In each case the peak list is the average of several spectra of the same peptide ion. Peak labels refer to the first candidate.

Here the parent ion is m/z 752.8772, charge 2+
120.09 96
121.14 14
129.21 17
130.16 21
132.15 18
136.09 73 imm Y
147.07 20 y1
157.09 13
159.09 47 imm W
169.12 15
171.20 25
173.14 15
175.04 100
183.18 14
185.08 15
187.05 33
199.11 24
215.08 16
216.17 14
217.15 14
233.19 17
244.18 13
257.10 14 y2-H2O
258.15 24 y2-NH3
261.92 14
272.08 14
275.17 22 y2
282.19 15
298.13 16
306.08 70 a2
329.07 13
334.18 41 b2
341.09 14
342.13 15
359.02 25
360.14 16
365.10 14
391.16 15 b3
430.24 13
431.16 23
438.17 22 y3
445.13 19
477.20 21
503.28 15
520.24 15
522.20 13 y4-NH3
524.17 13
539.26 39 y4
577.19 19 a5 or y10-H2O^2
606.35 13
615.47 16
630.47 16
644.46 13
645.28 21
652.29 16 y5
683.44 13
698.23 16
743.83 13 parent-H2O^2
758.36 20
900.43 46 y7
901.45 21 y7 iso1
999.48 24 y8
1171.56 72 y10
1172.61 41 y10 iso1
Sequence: FWGDVFTITYQK - very strong, 99%
Mods: none
Chemical formula: C74H101N15O19
Bonds covered: 9 of 11

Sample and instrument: The sample originates from Zea mays. Spectra were acquired by HCD fragmentation. Expect fragment mass errors of up to 0.5 m/z.